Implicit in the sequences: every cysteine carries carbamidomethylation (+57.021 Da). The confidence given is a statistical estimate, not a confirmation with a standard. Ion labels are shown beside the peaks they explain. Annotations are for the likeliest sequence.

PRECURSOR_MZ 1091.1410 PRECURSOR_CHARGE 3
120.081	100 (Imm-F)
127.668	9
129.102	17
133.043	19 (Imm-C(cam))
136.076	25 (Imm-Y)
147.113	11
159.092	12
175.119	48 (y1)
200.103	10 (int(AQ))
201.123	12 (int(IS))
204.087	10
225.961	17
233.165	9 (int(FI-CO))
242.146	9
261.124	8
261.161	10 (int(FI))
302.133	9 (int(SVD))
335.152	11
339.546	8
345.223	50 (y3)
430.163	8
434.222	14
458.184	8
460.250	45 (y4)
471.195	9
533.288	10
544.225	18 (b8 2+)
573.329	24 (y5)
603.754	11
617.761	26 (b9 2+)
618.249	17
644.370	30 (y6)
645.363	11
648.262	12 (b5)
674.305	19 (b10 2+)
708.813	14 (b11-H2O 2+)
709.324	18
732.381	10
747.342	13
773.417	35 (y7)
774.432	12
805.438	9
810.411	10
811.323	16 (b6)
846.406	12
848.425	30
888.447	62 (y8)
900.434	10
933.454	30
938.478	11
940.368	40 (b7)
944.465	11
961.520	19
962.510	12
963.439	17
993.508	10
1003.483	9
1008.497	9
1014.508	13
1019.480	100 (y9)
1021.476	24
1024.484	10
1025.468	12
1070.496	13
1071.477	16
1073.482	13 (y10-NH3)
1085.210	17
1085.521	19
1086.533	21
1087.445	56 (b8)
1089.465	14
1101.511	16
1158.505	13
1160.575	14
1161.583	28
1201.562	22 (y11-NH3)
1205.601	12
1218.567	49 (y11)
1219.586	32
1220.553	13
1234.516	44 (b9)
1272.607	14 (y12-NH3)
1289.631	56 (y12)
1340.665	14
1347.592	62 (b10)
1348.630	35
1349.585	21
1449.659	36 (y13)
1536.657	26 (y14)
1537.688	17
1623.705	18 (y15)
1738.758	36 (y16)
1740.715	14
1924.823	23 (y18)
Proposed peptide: M[+15.9949]DKEQYEFFISVDSSCAQAMDEAIDGLR
Confidence: firm
PTMs: oxidation on M1 | Chemical formula: C138H211N35O51S3 | Matched intensity: 59% | Backbone bonds with an ion: 20 of 27 | Residues the ladder does not order: M1-Q5, S11-V12, Q18-A19, G26-L27

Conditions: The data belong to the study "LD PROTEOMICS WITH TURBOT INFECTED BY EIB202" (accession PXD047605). The sample comes from Scophthalmus maximus. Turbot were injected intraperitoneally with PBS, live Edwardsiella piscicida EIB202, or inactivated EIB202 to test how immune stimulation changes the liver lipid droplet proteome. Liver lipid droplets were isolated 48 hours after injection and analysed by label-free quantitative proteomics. Liver homogenised in sucrose buffer, lipid droplets purified by ultracentrifugation and washing, proteins extracted; 4D label-free LC-MS/MS on Q Exactive HF. Sample conditions: material: liver lipid droplets; time: 48 hours post-injection; treatment: PBS injection (control). The peptides come from proteins digested with trypsin. Instrument: Q Exactive HF, HCD.